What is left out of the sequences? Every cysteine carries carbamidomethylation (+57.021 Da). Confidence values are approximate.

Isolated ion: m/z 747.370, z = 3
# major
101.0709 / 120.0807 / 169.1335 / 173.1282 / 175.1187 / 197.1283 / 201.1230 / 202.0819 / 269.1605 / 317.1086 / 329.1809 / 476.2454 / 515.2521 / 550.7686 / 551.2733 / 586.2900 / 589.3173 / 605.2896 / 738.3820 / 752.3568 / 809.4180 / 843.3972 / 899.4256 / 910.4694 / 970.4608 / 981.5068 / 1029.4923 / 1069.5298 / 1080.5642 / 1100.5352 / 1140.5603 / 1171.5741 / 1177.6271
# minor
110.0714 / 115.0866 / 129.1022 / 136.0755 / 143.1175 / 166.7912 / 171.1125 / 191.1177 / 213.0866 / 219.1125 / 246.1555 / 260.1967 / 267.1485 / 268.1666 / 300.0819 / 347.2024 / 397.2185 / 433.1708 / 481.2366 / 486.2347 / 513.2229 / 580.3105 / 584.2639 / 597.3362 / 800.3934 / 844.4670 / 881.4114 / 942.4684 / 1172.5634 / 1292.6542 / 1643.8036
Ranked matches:
1. [Carbamyl]-TVQPKPDYGAAVAFFEETAR (prob. 65%)
2. TVQPK[Carbamyl]PDYGAAVAFFEETAR (prob. 30%)
Localization is not certain.
Organism: Homo sapiens
Neutral mass: 2239.088 Da
Assignments (first sequence): 970.46 = y8 | 899.43 = y7 | 752.36 = y6 | 605.29 = y5 | 120.08 = immonium F | 1069.53 = y9 | 476.25 = y4 | 1171.57 = b11 | 175.12 = y1 | 101.07 = immonium Q | 1140.56 = y10 | 1100.54 = b10 | 809.42 = b7 | 551.27 = b10²⁺ iso1 | 550.77 = b10²⁺ | 515.25 = b9²⁺ | 586.29 = b11²⁺ | 1029.49 = b9 | 171.11 = int AV | 136.08 = immonium Y | 143.12 = int AV-CO | 597.34 = b5 | 213.09 = int PD | 246.16 = y2 | 881.41 = y7-H2O | 191.12 = int AF-CO | 580.31 = b5-NH3 | 219.11 = int AF | 433.17 = int PDYG | 347.20 = y3

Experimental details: Species sampled: Homo sapiens. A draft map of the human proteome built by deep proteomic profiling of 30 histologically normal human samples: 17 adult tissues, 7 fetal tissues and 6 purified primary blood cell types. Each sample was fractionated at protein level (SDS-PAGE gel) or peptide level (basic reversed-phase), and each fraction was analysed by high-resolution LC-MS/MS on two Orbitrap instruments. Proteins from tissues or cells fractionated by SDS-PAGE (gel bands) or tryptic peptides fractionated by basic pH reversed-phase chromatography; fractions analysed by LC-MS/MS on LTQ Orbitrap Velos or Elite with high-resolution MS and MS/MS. Sample details: clinical group: histologically normal; time: adult; material: kidney; extract: SDS-PAGE gel protein fractionation; method: gel fractionation, LTQ Orbitrap Velos; fraction: 20. The peptides result from digestion with trypsin. The fragmentation method was HCD.